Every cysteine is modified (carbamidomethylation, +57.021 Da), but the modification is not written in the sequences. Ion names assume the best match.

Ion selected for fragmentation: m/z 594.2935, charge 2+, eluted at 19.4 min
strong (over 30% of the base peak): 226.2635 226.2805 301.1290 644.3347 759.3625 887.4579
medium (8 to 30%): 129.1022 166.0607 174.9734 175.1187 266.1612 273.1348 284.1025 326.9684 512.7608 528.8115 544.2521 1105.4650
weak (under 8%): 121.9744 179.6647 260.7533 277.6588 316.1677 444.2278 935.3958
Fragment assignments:
- 175.1187: y1 +R
- 644.3347: y6
- 759.3625: y7 +D
- 887.4579: y8 +K
- 444.2278: y8^2+
- 512.7608: y9^2+ +H
- 301.1290: b2 +YH
- 544.2521: b4 +KD
- 273.1348: a2
- 266.1612: internal-HK
Possible sequences:
1. YHKDPASVDR (confidence 99%)
Modified residues: none
Calculated monoisotopic mass: 1186.5731 Da
Precursor error: -0.5 ppm
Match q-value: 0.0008

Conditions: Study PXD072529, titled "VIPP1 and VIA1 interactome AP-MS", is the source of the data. The study's record names Synechocystis sp. PCC 6803 and Chlamydomonas reinhardtii. Sample conditions: extract: co-immunoprecipitation eluate, in-gel trypsin digest. The protease used was trypsin. Precursors were fragmented using HCD.